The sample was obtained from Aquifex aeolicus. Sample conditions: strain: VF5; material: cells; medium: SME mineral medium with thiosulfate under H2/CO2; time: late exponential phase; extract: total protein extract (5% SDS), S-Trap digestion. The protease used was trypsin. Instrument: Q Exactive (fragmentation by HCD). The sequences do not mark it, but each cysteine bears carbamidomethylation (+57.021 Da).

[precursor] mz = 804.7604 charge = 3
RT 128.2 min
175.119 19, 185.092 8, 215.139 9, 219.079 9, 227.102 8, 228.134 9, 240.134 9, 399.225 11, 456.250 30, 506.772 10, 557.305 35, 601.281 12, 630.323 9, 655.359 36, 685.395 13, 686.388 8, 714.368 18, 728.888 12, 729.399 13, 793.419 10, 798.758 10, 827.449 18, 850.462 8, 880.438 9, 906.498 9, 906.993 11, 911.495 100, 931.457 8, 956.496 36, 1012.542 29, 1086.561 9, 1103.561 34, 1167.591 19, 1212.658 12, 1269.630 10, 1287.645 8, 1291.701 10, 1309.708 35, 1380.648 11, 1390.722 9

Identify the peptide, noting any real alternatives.
KEDEVLLEFPSLTPEKPLGDR (0.99)

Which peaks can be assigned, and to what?
y1 (175.119) | internal PS (185.092) | internal LT (215.139) | internal PE (227.102) | b2-H2O (240.134) | internal PSLT (399.225) | y8²⁺ (456.250) | y9²⁺ (506.772) | y5 (557.305) | b5 (601.281) | y12²⁺ (655.359) | y6 (685.395) | b6 (714.368) | y13²⁺ (728.888) | y14²⁺ (793.419) | parent-H2O³⁺ (798.758) | b7 (827.449) | y16²⁺ (906.498) | y16²⁺ M+1 (906.993) | y8 (911.495) | b8 (956.496) | y9 (1012.542) | b9 (1103.561) | y11 (1212.658) | b11-H2O (1269.630) | b11 (1287.645) | y12-H2O (1291.701) | y12 (1309.708)